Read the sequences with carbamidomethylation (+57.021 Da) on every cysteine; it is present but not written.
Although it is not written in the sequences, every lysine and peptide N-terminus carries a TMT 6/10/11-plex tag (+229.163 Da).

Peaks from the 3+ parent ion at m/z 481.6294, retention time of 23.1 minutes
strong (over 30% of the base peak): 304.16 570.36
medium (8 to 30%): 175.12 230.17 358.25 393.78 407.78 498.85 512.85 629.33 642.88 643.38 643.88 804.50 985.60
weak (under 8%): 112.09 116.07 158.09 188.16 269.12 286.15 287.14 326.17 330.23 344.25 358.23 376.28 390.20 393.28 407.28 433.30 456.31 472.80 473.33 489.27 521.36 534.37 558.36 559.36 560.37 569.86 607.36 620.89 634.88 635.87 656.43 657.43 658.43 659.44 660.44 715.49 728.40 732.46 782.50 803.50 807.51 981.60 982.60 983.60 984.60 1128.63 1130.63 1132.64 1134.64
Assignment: QKVPIDER
Assignment confidence: 99%
Mods: only the fixed ones; Formula: C58[13C]8H113N15[15N]2O18; Calculated monoisotopic mass: 1441.8659 Da; Cleavages seen: 7 of 7; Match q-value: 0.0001; Residues whose order the peaks leave open: none
Annotation: 570.36 (b6 2+) | 304.16 (y2) | 407.78 (b3 2+) | 175.12 (y1) | 230.17 (cleaved tag) | 358.25 (b2 2+) | 629.33 (y5) | 512.85 (b5 2+) | 634.88 (b7 2+) | 287.14 (y2-NH3) | 358.23 (b1) | 158.09 (y1-NH3) | 286.15 (y2-H2O) | 326.17 (int(PID)) | 715.49 (b2) | 728.40 (y6) | 456.31 (b4 2+) | 330.23 (a1) | 112.09 (imm R-NH3)

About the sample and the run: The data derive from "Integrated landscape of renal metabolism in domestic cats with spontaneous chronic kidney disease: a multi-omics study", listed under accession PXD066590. Biological source: Felis catus. Sample conditions: material: kidney medulla. Proteins were digested with trypsin. Data acquired on Orbitrap Fusion Lumos.